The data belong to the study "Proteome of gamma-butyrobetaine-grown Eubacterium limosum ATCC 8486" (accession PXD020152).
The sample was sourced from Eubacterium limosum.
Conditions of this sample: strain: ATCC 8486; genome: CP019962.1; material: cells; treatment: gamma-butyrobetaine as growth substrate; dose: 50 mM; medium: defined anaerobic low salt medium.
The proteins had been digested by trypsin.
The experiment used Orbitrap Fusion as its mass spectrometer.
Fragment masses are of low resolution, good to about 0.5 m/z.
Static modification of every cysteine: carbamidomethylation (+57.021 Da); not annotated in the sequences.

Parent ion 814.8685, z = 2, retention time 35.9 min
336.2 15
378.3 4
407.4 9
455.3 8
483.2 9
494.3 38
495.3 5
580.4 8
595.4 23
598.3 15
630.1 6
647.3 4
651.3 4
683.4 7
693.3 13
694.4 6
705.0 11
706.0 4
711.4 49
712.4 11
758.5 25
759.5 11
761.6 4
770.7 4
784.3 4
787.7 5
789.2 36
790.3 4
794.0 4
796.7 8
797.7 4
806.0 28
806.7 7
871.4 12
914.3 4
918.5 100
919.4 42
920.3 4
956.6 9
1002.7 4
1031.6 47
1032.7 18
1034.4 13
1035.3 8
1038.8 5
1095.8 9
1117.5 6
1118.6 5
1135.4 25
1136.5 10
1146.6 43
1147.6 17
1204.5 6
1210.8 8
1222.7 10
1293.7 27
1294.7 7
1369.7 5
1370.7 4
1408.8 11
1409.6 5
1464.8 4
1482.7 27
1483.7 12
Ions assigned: [(407.4, "y3"), (494.3, "y4"), (595.4, "y5"), (758.5, "y6"), (918.5, "y7"), (1031.6, "y8"), (1146.6, "y9"), (1293.7, "y10"), (647.3, "y10++"), (1408.8, "y11"), (705.0, "y11++"), (336.2, "b3"), (483.2, "b4"), (598.3, "b5"), (711.4, "b6"), (871.4, "b7"), (1034.4, "b8"), (1135.4, "b9"), (1369.7, "b11"), (1482.7, "b12"), (580.4, "b5-H2O"), (693.3, "b6-H2O"), (1117.5, "b9-H2O"), (1204.5, "b10-H2O"), (1464.8, "b12-H2O"), (455.3, "a4"), (683.4, "a6"), (806.0, "parent-H2O++"), (495.3, "y4 13C"), (694.4, "b6-H2O 13C"), (712.4, "b6 13C"), (759.5, "y6 13C"), (919.4, "y7 13C"), (1032.7, "y8 13C"), (1035.3, "b8 13C"), (1136.5, "b9 13C"), (1147.6, "y9 13C"), (1294.7, "y10 13C"), (1370.7, "b11 13C"), (1409.6, "y11 13C"), (1483.7, "b12 13C")]
Peptide call: GYDFDICYTSFLK
Conf.: 99%
Mods: only the fixed ones | Chemical formula: C76H105N15O23S | Theoretical neutral mass: 1627.7228 Da | Mass error: -0.2 ppm | Bond coverage: 11 of 12 | Protein: 2,3-bisphosphoglycerate-dependent phosphoglycerate mutase (gpmA, A0ABT5UQN3) | Species: Eubacterium limosum